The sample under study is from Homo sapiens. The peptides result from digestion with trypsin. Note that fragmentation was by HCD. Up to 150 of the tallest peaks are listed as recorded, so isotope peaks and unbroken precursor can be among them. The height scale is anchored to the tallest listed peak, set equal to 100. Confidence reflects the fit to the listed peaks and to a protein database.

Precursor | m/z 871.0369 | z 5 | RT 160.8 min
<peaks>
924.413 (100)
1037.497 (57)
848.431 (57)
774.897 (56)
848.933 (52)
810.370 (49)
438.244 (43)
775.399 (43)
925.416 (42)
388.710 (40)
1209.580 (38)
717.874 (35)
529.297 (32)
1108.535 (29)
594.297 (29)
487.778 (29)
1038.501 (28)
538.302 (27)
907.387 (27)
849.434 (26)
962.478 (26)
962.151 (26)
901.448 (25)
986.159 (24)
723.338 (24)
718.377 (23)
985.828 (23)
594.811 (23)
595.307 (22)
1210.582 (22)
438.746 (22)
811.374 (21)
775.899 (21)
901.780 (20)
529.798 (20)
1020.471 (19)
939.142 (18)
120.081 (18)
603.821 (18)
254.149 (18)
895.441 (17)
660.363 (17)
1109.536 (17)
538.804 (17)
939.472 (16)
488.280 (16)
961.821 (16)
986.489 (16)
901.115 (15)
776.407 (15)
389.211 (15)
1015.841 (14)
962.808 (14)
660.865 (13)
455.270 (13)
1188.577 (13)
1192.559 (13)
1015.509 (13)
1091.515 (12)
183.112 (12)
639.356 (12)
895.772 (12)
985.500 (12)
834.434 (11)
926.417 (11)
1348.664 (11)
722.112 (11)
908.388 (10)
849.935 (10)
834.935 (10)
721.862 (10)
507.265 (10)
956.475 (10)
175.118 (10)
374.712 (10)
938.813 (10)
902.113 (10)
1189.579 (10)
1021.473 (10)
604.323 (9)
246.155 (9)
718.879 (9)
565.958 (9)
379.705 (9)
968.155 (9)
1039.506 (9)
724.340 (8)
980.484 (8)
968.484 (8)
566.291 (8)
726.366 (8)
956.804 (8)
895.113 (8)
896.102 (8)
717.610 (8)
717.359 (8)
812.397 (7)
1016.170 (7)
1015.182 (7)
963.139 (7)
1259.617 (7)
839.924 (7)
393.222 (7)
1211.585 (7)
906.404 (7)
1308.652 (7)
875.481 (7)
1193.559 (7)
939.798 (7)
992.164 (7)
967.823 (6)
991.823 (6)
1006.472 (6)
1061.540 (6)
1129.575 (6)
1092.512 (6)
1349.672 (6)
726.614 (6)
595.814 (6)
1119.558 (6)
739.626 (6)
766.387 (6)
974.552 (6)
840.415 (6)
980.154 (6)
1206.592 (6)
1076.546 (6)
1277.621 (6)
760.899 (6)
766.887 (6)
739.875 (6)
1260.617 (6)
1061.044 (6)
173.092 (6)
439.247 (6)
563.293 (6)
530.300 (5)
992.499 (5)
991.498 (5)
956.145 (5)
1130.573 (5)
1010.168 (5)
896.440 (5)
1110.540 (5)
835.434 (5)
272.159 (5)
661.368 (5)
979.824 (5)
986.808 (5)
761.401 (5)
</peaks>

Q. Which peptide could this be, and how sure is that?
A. [Carbamyl]-RAALPSHVVTMLDNFPTNLHPMSQLSAAVTALNSESNFAR
Assignment confidence: 0.99

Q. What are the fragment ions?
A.
120.081  imm. F
173.092  internal TA
175.118  y1
246.155  y2
254.149  internal LSA-H2O
272.159  internal LSA
379.705  b7-H2O++
388.710  b7++
389.211  b7++ isotope
393.222  y3
438.244  b8++
438.746  b8++ isotope
439.247  b8++ 2nd isotope
455.270  b4
487.778  b9++
488.280  b9++ isotope
507.265  y4
529.297  b10-H2O++
529.798  b10-H2O++ isotope
530.300  b10-H2O++ 2nd isotope
538.302  b10++
538.804  b10++ isotope
563.293  internal PTNLH
565.958  b15+++
566.291  b15+++ isotope
594.297  y5
594.811  b11-H2O++
603.821  b11++
604.323  b11++ isotope
639.356  b6
660.363  b12++
660.865  b12++ isotope
661.368  b12++ 2nd isotope
717.874  b13++
718.377  b13++ isotope
718.879  b13++ 2nd isotope
723.338  y6
724.340  y6 isotope
766.387  b14-NH3++
766.887  b14-NH3++ isotope
774.897  b14++
775.399  b14++ isotope
775.899  b14++ 2nd isotope
776.407  b14++ 3rd isotope
810.370  y7
811.374  y7 isotope
839.924  b15-NH3++
848.431  b15++
848.933  b15++ isotope
849.434  b15++ 2nd isotope
849.935  b15++ 3rd isotope
875.481  b8
901.115  b24+++
901.448  b24+++ isotope
901.780  b24+++ 2nd isotope
902.113  b24+++ 3rd isotope
906.404  y8-H2O
907.387  y8-NH3
908.388  y8-NH3 isotope
924.413  y8
925.416  y8 isotope
926.417  y8 2nd isotope
938.813  b25+++
939.142  b25+++ isotope
939.472  b25+++ 2nd isotope
939.798  b25+++ 3rd isotope
967.823  b26+++
968.155  b26+++ isotope
968.484  b26+++ 2nd isotope
974.552  b9
991.498  b27+++
1015.182  b28+++
1015.509  b28+++ isotope
1015.841  b28+++ 2nd isotope
1016.170  b28+++ 3rd isotope
1020.471  y9-NH3
1021.473  y9-NH3 isotope
1037.497  y9
1038.501  y9 isotope
1039.506  y9 2nd isotope
1061.044  b19++
1061.540  b19++ isotope
1091.515  y10-NH3
1092.512  y10-NH3 isotope
1108.535  y10
1109.536  y10 isotope
1110.540  y10 2nd isotope
1129.575  b20++
1192.559  y11-NH3
1193.559  y11-NH3 isotope
1209.580  y11
1210.582  y11 isotope
1211.585  y11 2nd isotope
1308.652  y12

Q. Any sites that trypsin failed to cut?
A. The missed-cleavage count is 1, with no cut after R1.

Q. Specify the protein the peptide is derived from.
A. Citrate synthase, mitochondrial (CS, O75390), residues 144 to 183.